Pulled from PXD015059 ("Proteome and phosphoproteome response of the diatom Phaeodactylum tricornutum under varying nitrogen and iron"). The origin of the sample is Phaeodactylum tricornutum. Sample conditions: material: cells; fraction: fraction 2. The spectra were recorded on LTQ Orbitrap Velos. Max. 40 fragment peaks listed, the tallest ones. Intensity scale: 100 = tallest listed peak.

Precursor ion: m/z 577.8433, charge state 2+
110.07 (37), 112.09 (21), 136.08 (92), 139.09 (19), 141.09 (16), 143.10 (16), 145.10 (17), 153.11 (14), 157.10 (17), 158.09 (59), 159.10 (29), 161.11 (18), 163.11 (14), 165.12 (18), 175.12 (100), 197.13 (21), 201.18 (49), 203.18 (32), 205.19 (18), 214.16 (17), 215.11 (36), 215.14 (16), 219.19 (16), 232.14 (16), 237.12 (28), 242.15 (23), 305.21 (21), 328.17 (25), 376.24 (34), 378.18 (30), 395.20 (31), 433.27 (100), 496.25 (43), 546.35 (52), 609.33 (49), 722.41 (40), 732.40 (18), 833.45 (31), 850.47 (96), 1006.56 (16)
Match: [iTRAQ8plex]-QLLTYGR
Confidence: firm
Modified residues: an iTRAQ 8-plex tag on the N-terminus | Explained intensity: 54% | Order taken from the database: none
Interpreted peaks:
112.09: imm(R-NH3)
136.08: imm(Y)
158.09: y1-NH3
175.12: y1
197.13: internal-LT-H2O
215.11: y2-NH3
215.14: internal-LT
232.14: y2
305.21: whole tag
378.18: y3-NH3
395.20: y3
433.27: b1
496.25: y4
546.35: b2
609.33: y5
722.41: y6